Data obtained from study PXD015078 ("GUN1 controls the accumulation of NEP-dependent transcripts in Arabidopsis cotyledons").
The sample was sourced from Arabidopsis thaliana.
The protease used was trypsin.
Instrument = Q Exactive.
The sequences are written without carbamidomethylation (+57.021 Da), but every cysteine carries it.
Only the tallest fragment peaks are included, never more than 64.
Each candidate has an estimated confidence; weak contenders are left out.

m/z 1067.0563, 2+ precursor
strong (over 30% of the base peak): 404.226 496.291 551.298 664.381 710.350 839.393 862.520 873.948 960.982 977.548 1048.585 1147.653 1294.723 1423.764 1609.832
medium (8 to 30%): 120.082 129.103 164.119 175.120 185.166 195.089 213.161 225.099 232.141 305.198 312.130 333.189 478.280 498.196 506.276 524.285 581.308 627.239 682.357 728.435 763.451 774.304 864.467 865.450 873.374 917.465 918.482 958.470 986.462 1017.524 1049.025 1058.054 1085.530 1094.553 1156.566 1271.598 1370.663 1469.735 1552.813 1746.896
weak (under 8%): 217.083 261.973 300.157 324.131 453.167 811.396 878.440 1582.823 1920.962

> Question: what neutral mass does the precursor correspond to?
2132.098 Da. Working: subtract the proton mass 1.00728 from the m/z, then multiply by 2.

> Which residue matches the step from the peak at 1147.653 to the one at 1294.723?
The match is phenylalanine (F): gap 147.070, residue mass 147.068.

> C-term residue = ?
Arginine [R].

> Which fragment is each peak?
1609.832	y15+
1048.585	y10+
862.520	y8+
1147.653	y11+
1294.723	y12+
496.291	a5+
873.948	y16++
664.381	y6+
1423.764	y13+
404.226	y4+
551.298	y5+
839.393	b8+
710.350	b7+
977.548	y9+
960.982	y18++
524.285	b5+
986.462	b9+
763.451	y7+
1085.530	b10+
1552.813	y14+
506.276	b5-H2O+
581.308	b6+
185.166	a2+
1271.598	b12+
1058.054	p-H2O++
213.161	b2+
333.189	y3+
175.120	y1+
917.465	y17++
120.082	imm F
1370.663	b13+
225.099	int SH
865.450	b16++
1469.735	b14+
1746.896	y16+
232.141	y2+
312.130	int SSH
1156.566	b11+
682.357	a7+
195.089	int HG
1017.524	y19++
958.470	a9+
324.131	int HGE
1920.962	y18+
1582.823	b15+
811.396	a8+

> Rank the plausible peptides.
VISSHGEEFVADVVLFATGR (99%)

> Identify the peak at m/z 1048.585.
Peak m/z 1048.585 -> y10+: the last 10 residues (ADVVLFATGR), charge 1+.